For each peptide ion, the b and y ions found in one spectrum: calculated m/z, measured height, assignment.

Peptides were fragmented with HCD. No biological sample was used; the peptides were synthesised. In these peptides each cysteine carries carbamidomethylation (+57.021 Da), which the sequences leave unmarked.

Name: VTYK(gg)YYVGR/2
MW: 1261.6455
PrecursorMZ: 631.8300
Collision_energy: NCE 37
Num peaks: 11
175.119 10 y1
201.123 10 b2
232.140 20 y2
331.209 15 y3
450.240 5 y6++
494.272 34 y4
531.772 5 y7++
657.336 100 y5
899.473 46 y6
1062.537 38 y7
1163.584 13 y8

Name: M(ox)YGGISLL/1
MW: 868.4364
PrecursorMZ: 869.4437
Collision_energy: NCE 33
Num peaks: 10
132.102 1 y1
245.186 6 y2
311.106 72 b2
332.218 6 y3
368.127 42 b3
425.149 100 b4
538.233 22 b5
559.345 2 y6
625.265 14 b6
738.349 4 b7

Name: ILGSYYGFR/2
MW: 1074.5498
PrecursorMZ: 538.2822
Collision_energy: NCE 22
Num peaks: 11
227.175 46 b2
284.197 5 b3
371.229 3 b4
379.209 5 y3
481.740 8 y8++
534.292 2 b5
542.272 10 y4
705.336 9 y5
792.367 6 y6
849.389 100 y7
962.473 13 y8

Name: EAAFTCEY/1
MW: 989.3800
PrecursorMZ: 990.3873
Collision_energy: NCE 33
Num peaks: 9
182.081 11 y1
201.087 51 b2
272.124 100 b3
311.124 16 y2
419.193 26 b4
471.154 76 y3
520.240 15 b5
572.202 22 y4
680.271 8 b6

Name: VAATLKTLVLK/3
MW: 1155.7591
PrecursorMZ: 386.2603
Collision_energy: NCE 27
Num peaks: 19
147.113 27 y1
171.113 19 b2
242.150 1 b3
260.197 20 y2
343.198 1 b4
351.250 3 y6++
359.265 7 y3
407.792 8 y7++
458.315 29 y8++
472.349 5 y4
493.834 49 y9++
529.353 100 y10++
573.397 21 y5
584.377 1 b6
701.492 25 y6
798.508 11 b8
814.576 13 y7
897.577 1 b9
915.624 8 y8

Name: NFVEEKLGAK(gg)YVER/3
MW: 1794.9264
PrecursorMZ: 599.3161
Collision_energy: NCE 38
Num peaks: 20
175.119 19 y1
262.119 17 b2
304.162 7 y2
361.187 9 b3
403.230 11 y3
404.719 1 y5++
440.238 1 y6++
525.291 3 y8++
566.293 27 y4
589.338 14 y9++
653.859 5 y10++
718.381 6 y11++
767.915 5 y12++
808.431 15 y5
879.468 18 y6
936.490 100 y7
1049.574 50 y8
1177.669 8 y9
1306.711 5 y10
1435.754 1 y11